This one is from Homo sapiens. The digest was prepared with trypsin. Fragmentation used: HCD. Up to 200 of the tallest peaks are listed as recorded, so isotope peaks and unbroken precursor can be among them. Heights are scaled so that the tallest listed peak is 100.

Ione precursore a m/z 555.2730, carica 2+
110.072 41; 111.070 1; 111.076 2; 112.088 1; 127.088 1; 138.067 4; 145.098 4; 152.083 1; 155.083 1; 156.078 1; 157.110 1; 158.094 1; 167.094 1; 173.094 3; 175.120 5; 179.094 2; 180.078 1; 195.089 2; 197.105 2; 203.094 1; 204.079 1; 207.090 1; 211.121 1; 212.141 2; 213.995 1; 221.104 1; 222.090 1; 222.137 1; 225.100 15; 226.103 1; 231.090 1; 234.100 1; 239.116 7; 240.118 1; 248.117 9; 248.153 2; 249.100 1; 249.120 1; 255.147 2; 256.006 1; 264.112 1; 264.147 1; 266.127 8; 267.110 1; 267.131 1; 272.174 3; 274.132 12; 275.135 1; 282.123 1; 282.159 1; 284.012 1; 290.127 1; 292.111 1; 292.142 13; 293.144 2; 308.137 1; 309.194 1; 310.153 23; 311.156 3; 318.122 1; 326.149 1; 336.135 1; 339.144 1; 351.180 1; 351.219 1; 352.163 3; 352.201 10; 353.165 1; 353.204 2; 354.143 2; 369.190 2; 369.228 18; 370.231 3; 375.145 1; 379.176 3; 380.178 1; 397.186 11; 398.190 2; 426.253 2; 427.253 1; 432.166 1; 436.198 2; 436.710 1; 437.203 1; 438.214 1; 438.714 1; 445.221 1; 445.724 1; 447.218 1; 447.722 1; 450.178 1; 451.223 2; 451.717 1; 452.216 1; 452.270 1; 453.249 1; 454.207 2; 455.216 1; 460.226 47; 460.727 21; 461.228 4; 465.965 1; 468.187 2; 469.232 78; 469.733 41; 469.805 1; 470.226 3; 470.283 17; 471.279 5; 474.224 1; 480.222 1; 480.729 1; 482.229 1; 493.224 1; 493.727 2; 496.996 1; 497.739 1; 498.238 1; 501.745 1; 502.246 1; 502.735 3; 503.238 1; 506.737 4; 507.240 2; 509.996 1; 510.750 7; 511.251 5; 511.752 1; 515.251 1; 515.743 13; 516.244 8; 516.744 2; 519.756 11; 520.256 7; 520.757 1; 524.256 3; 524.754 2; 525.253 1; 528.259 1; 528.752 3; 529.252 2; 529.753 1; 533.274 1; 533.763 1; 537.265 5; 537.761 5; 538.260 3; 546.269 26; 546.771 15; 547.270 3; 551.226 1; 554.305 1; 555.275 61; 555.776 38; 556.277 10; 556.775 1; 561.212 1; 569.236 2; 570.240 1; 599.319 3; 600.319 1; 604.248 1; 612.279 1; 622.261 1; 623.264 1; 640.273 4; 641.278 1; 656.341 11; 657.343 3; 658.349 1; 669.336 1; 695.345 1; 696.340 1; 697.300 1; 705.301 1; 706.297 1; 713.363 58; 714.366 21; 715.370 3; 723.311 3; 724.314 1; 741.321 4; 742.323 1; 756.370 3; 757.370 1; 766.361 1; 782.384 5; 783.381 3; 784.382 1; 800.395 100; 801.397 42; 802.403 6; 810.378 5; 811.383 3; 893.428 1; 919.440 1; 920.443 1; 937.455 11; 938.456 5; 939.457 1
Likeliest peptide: ATHSGGETPPR, probability 0.99
Calculated mass: 1108.5261 Da; Precursor mass error: +4.8 ppm; Protein's organism: Homo sapiens; Precursor neutral mass: 1108.531 Da
Assigned peaks:
y8	800.395
y9++	469.232
parent++	555.275
y7	713.363
y9-H2O++	460.226
y8 M+1	801.397
imm. H	110.072
y9++ M+1	469.733
parent++ M+1	555.776
parent-H2O++	546.269
b3	310.153
y7 M+1	714.366
y9-H2O++ M+1	460.727
y3	369.228
int. HS	225.100
parent-H2O++ M+1	546.771
b3-H2O	292.142
b4	397.186
y9	937.455
y10++	519.756
y6	656.341
y3-NH3	352.201
parent++ M+2	556.277
int. TH	239.116
y10++ M+1	520.256
y10-H2O++	510.750
y8 M+2	802.403
y8-H2O	782.384
y9 M+1	938.456
y1	175.120
y10-H2O++ M+1	511.251
y9-H2O++ M+2	461.228
b7	640.273
b8	741.321
a2	145.098
b4-H2O	379.176
parent-H2O++ M+2	547.270
y5	599.319
y6 M+1	657.343
b8-H2O	723.311
b2	173.094
y7 M+2	715.370
y3 M+1	370.231
b3 M+1	311.156
y8-H2O M+1	783.381
y2	272.174
y2-NH3	255.147
b5-H2O	436.198
b5	454.207
b3-H2O M+1	293.144
b4 M+1	398.190
imm. H M+1	111.076
y3-NH3 M+1	353.204
int. HS-CO	197.105
a4	369.190
y10++ M+2	520.757
b7 M+1	641.278
b8 M+1	742.323
y9-H2O	919.440
int. TH-H2O	221.104
int. HS M+1	226.103
b7-H2O	622.261
b6-H2O	493.224
int. THS	326.149
int. THS-H2O	308.137
int. TH-CO	211.121
y9 M+2	939.457
b5-H2O M+1	437.203
b8-H2O M+1	724.314
y5 M+1	600.319
a7	612.279
int. HS-H2O	207.090
y10-H2O++ M+2	511.752
int. HSG-H2O	264.112
y4-NH3	453.249
y9-H2O M+1	920.443
int. HSG	282.123
y8-H2O M+2	784.382
parent++ M+3	556.775
y3-H2O	351.219
int. TH M+1	240.118
a3	282.159
b4-H2O M+1	380.178
imm. R-NH3	112.088
b2-H2O	155.083
y1-H2O	157.110
y7-NH3	696.340
int. HSGG	339.144
b7-H2O M+1	623.264
y6 M+2	658.349
y4-H2O	452.270
y1-NH3	158.094